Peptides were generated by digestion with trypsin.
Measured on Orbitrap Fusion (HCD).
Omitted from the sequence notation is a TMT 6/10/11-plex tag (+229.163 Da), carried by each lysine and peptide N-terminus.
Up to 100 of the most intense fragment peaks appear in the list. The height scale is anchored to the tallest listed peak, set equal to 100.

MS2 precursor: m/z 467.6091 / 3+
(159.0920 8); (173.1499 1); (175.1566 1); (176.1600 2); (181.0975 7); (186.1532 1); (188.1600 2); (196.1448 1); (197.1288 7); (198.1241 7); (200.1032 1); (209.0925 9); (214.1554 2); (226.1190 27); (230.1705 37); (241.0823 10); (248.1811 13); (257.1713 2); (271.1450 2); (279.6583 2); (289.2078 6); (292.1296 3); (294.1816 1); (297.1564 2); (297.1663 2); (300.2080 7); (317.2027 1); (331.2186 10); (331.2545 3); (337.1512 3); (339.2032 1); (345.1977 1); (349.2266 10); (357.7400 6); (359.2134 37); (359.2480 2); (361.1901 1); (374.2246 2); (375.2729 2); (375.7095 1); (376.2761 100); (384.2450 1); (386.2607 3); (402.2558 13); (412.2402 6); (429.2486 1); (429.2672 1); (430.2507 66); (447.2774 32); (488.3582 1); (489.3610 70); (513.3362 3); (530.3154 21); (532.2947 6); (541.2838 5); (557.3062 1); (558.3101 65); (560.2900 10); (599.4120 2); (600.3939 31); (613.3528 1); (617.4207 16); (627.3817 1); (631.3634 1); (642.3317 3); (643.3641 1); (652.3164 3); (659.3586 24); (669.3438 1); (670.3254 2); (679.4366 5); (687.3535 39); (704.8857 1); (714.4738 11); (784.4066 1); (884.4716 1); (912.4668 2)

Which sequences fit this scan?
EAQEPQIK (confidence 99%)

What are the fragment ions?
198.1241 int(PQ-28) | 200.1032 int(AQ) | 226.1190 int(PQ) | 230.1705 tag ion | 331.2186 a1 | 339.2032 int(PQI) | 349.2266 y4-17(2+) | 357.7400 y4(2+) | 359.2134 b1 | 359.2480 y1-17 | 376.2761 y1 | 402.2558 a2 | 412.2402 b2-18 | 430.2507 b2 | 489.3610 y2 | 530.3154 a3 | 541.2838 b3-17 | 558.3101 b3 | 599.4120 y3-18 | 600.3939 y3-17 | 617.4207 y3 | 659.3586 a4 | 669.3438 b4-18 | 670.3254 b4-17 | 687.3535 b4 | 714.4738 y4 | 784.4066 b5 | 884.4716 a6 | 912.4668 b6